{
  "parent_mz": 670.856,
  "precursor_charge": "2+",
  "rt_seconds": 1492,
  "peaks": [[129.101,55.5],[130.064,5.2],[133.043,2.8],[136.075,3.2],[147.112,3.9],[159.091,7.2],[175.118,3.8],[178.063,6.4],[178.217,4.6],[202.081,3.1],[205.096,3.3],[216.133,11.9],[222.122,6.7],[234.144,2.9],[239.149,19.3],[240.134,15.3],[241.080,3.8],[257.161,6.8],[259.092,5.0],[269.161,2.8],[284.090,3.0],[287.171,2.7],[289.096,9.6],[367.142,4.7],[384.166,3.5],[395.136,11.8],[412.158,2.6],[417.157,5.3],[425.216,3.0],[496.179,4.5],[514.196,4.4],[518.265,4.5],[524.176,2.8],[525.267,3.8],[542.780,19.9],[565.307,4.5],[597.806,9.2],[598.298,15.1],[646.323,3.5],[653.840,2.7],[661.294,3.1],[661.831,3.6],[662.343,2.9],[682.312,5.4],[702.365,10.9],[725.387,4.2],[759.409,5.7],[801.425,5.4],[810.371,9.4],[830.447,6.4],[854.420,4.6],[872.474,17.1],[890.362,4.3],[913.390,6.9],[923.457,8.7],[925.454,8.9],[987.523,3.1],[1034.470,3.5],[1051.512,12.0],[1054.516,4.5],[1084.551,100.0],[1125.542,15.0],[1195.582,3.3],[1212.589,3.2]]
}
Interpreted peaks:
imm Y: 136.075
y1: 175.118
b2-H2O: 239.149
b2-NH3: 240.134
b2: 257.161
y9++: 542.780
y4: 565.307
y10-H2O++: 597.806
y10-NH3++: 598.298
parent-NH3++: 662.343
y5: 702.365
y6: 801.425
y7: 872.474
y9: 1084.551
y10-NH3: 1195.582
y10: 1212.589
Suggested sequence: KQPDAVHNIYR
Assignment confidence: secure
Alternatives: none in contention
PTMs: none
Elemental formula: C59H93N19O17
Monoisotopic mass: 1339.6997 Da
Share of listed intensity explained: 44%
Bonds covered: 7 of 10
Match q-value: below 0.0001
Source protein: Oxysterol-binding protein-related protein 1 (OSBPL1A, Q9BXW6)
Residues: 268-278
Protein's organism: Homo sapiens
Observed mass: 1339.697 Da
Likely co-fragmented peptide: SKAEAESLYQSK, 2+, precursor 670.84. Ions: y1 147.112, b2 216.133, y2 234.144, b3 287.171, y4 525.267, y7 854.420, y8 925.454, y10 1125.542

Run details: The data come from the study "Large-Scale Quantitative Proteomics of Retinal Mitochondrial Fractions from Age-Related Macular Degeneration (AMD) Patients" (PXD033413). The sample under study is from Homo sapiens. Conditions of this sample: material: retinal pigment epithelium, organelle-enriched fraction; clinical group: no AMD (Minnesota Grading System stage 1). For digestion, trypsin was used. For these measurements the instrument was Orbitrap Fusion Lumos.